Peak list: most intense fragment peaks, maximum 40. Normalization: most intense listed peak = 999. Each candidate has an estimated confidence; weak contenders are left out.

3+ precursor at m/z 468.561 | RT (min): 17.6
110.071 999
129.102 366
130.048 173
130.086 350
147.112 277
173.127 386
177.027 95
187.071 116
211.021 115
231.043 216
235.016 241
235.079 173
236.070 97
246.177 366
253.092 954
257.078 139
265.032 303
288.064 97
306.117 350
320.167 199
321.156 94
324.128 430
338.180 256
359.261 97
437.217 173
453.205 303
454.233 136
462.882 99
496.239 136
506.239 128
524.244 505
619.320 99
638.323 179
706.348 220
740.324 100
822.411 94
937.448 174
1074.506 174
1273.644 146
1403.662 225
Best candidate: SLHDALC[+305.0682]IVK 90%
Chemical formula: C58H98N16O20S2
Monoisotopic mass: 1402.6585 Da
Observed mass: 1402.661 Da
Ion assignments:
imm H	110.07
y1-H2O	129.10
y1-NH3	130.09
y1	147.11
a2	173.13
int DA	187.07
y2	246.18
int HD	253.09
b3-H2O	320.17
int HDA	324.13
b3	338.18
y3	359.26
b4	453.21
p-NH3^3+	462.88
b5-H2O	506.24
b5	524.24
b6-H2O	619.32
p	1403.66

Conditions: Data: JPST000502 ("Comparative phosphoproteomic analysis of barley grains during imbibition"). Embryos from imbibed half-grains were extracted in 8 M urea, digested with Lys-C and trypsin, and SDB-XC desalted. Phosphopeptides were enriched by HAMMOC titania tips and analysed by LC-MS/MS on a TripleTOF 5600. Sample details: organism: Hordeum vulgare; strain: Golden Promise; material: embryo; extract: phosphopeptide enrichment (HAMMOC, titania). enzyme=trypsin. Which instrument? TripleTOF 5600.